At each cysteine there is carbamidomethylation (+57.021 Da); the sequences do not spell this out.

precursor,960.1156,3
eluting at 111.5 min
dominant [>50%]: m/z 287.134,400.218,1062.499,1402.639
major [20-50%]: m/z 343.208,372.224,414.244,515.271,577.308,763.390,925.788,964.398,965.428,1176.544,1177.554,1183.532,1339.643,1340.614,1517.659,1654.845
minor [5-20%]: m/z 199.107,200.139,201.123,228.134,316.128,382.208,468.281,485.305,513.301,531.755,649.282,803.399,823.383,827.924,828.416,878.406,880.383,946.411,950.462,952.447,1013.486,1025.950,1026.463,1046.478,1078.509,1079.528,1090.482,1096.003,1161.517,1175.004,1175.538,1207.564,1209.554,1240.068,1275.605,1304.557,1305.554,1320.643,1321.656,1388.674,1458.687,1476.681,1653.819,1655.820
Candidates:
  TANLIWEFEEKDPENPSDWYAPAR, very strong, 99%
Formula: C131H184N32O42 | Calculated monoisotopic mass: 2877.3246 Da | Precursor error: +0.1 ppm | Explained intensity: 59% | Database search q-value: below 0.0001 | Protein: Phytanoyl-CoA dioxygenase (BATR1942_20830, A0ABM5M4N1) | Protein positions: 54-77 | Protein's organism: Bacillus atrophaeus | Precursor neutral mass: 2877.325 Da | Order not fixed by the main ion series: T1-N3, F8-E10, P13-E14, P16-S17, P22-R24
Peak labels: 200.14 (NL-CO internal), 228.13 (NL internal), 287.13 (b3), 316.13 (WE internal), 343.21 (y3), 372.22 (a4), 382.21 (b4-H2O), 400.22 (b4), 414.24 (y4), 485.31 (a5), 513.30 (b5), 531.76 (y9^2), 577.31 (y5), 763.39 (y6), 823.38 (y14^2), 828.42 (b7), 878.41 (y7), 1025.95 (y17^2), 1062.50 (y9), 1090.48 (y18^2), 1175.00 (y19-NH3^2), 1176.54 (y10), 1177.55 (y10 isotope), 1183.53 (y19^2), 1240.07 (y20^2), 1402.64 (y12), 1458.69 (b12-H2O), 1476.68 (b12), 1517.66 (y13)

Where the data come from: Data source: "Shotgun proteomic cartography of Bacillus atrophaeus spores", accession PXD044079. The sample was sourced from Bacillus atrophaeus ATCC 9372. The digest was prepared with trypsin. Measurements were performed with Q Exactive HF as the instrument.